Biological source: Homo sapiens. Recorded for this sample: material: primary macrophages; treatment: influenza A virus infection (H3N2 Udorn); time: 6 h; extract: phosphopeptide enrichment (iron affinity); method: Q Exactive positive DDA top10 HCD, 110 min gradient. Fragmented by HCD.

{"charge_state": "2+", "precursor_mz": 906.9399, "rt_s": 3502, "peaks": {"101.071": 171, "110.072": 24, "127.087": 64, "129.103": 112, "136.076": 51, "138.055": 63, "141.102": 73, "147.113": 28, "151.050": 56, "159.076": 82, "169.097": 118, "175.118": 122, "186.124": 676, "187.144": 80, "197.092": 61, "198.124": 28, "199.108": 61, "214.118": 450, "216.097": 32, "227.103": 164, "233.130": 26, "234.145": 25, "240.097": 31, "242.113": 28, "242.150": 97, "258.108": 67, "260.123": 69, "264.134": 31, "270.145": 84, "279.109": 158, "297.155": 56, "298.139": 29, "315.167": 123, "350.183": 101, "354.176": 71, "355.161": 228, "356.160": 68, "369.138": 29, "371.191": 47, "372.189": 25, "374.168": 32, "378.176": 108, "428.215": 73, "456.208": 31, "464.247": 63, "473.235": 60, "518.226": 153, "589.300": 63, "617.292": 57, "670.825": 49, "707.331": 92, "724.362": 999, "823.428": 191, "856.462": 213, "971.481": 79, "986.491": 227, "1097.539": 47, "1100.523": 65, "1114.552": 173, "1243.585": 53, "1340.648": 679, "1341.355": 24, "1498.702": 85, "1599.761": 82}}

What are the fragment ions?
175.12 is y1 +R | 464.25 is y4 +STT | 724.36 is y6 +PY | 823.43 is y7 +V | 986.49 is y8 +Y | 1114.55 is y9 +Q | 1243.59 is y10 +E | 1340.65 is y11 +P | 670.83 is y11++ | 1498.70 is y13 +GT | 1599.76 is y14 +T | 214.12 is b2 +NV | 315.17 is b3 +T | 372.19 is b4 +G | 473.24 is b5 +T | 707.33 is y6-NH3 | 197.09 is b2-NH3 | 297.16 is b3-H2O | 298.14 is b3-NH3 | 354.18 is b4-H2O | 355.16 is b4-NH3 | 456.21 is b5-NH3 | 186.12 is a2 | 159.08 is TG internal | 199.11 is TP internal | 227.10 is PE internal | 240.10 is EQ-H2O internal | 242.11 is TGT-H2O internal | 258.11 is EQ internal | 260.12 is TGT internal | 518.23 is PEQY internal | 617.29 is PEQYV internal | 101.07 is imm. Q | 136.08 is imm. Y

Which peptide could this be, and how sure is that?
NVTGTPEQYVPYSTTR (99%)

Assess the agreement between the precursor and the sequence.
That is an error of -2.1 ppm, since the calculated m/z is 906.9418.